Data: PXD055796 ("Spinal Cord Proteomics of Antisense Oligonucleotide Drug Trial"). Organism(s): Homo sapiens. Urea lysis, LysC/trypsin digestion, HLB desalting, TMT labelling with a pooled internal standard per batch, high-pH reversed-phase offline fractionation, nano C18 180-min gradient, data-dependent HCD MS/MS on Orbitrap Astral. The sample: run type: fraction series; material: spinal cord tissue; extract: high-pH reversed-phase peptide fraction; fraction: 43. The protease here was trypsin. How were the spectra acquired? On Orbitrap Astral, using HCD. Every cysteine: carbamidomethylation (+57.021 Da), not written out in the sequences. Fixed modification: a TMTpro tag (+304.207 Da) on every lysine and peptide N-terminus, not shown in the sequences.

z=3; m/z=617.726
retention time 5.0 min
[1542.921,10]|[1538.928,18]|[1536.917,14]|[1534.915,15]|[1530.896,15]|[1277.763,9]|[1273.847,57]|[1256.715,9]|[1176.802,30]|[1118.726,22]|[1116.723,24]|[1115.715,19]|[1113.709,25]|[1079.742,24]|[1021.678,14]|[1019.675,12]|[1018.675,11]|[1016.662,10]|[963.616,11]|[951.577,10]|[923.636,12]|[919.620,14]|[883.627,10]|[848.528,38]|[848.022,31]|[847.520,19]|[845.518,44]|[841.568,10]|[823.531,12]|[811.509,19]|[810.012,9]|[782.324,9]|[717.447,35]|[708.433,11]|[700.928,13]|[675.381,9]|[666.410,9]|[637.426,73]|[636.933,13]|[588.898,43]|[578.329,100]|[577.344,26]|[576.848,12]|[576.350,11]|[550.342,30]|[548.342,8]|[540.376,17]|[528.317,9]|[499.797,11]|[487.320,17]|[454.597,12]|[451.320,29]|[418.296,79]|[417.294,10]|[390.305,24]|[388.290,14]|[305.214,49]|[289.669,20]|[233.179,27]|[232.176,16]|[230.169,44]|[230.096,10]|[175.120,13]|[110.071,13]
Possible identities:
1. LCPPPVKK (99%)
Molecular formula: C67[13C]21H150N14[15N]6O19S | Theoretical neutral mass: 1850.1633 Da | Matched intensity: 46% | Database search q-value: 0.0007 | Precursor neutral mass: 1850.156 Da | Peptide ends: one end was not made by the enzyme | Residues the ladder does not order: P5-V6
Explained peaks: b2 578.329, b1 418.296, y6(2+) 637.426, y6 1273.847, intact tag 305.214, y5(2+) 588.898, y7(2+) 717.447, a2 550.342, y5 1176.802, y1 451.320, a1 390.305, y4 1079.742, y4(2+) 540.376, b7(2+) 700.928, internal-PPPVK 823.531, y2 883.627, b3 675.381